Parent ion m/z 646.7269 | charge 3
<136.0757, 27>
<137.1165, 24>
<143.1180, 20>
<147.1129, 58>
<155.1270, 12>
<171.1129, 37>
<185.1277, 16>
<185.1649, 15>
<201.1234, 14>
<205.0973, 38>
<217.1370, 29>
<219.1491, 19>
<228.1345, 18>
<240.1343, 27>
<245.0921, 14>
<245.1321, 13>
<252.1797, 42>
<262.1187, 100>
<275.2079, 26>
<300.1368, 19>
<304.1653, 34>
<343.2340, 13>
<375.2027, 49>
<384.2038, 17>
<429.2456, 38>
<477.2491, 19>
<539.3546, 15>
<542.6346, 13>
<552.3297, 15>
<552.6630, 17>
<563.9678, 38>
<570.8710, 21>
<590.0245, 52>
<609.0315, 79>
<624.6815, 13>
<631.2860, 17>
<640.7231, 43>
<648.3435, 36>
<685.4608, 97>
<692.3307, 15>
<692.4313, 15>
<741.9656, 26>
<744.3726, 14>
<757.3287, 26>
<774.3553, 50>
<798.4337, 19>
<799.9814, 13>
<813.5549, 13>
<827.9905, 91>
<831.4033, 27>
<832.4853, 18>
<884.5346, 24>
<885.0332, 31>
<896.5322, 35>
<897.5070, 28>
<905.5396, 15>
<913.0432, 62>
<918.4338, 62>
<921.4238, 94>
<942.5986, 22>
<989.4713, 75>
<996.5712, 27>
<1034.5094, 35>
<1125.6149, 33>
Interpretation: LGLGDVKDVVEKPTIVKK
Confidence: confident, 99%
Competing matches: none
Modified residues: none | Explained intensity: 46% | Measured neutral mass: 1937.159 Da | Order not fixed by the main ion series: G4-D5, K7-D8, P13-V16
Marked peaks: y6 685.4608, y15^2 827.9905, y17^3 609.0315, y17^2 913.0432, y1 147.1129, y16^3 590.0245, p-18^3 640.7231, b2 171.1129, b17^2 896.5322, b11 1125.6149, y16^2 iso1 885.0332, b9 897.5070, b10 996.5712, y13^2 741.9656, y2 275.2079, y16^2 884.5346, y8 942.5986, y10^2 570.8710, a2 143.1180, b8 798.4337, b16^2 832.4853, int. GLG 228.1345, y15^3 iso1 552.6630, y12^2 692.4313, int. PTIVK 539.3546, y15^3 552.3297, y6^2 343.2340, y7 813.5549

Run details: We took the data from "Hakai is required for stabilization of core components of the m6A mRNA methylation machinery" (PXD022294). This one is from Drosophila melanogaster. Conditions of this sample: strain: S2R+; material: cells; silac mix: Hakai knockdown (heavy) vs lacZ control knockdown (light), forward. The peptides come from proteins digested with trypsin. The mass spectrometer used was Q Exactive Plus, with HCD as the fragmentation method.